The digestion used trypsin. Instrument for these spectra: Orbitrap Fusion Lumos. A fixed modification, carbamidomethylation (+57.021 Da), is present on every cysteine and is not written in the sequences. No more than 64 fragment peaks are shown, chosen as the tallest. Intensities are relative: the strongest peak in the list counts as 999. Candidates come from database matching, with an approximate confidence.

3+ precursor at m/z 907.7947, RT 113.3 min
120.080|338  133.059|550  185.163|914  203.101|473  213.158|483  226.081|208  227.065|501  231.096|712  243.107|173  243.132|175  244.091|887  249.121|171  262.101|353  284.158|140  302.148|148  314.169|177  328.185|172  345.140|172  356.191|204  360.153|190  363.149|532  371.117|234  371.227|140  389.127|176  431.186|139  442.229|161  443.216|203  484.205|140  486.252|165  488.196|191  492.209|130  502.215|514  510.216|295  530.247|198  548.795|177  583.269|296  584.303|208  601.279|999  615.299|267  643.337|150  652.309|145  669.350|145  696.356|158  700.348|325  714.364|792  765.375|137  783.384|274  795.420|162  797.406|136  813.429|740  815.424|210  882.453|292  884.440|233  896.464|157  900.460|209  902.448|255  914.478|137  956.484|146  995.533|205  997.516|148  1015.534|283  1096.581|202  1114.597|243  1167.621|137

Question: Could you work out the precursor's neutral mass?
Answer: Subtract 1.00728 from the m/z and multiply the result by 3: 2720.362 Da.

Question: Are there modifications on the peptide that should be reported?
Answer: None to report.

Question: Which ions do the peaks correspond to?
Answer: {"133.06": "y1 +N", "262.10": "y2 +E", "363.15": "y3 +T", "510.22": "y4 +F", "213.16": "b2 +VI", "328.19": "b3 +D", "530.25": "b5 +DS", "601.28": "b6 +A", "714.36": "b7 +L", "813.43": "b8 +V", "900.46": "b9 +S", "1114.60": "b11 +LT", "244.09": "y2-H2O", "345.14": "y3-H2O", "492.21": "y4-H2O", "583.27": "b6-H2O", "696.36": "b7-H2O", "795.42": "b8-H2O", "882.45": "b9-H2O", "995.53": "b10-H2O", "1096.58": "b11-H2O", "1167.62": "b12-H2O", "185.16": "a2", "203.10": "TE-CO internal", "231.10": "TE internal", "243.11": "QN internal", "243.13": "LE internal", "249.12": "FT internal", "314.17": "LEA internal", "356.19": "IQN internal", "371.23": "SALV internal", "389.13": "DDSA internal", "120.08": "immonium F"}

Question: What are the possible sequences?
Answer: VIDDSALVSLTASSIQNILEAAFTEN
Est. probability: 99%

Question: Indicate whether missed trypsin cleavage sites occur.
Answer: Missed cleavages: none.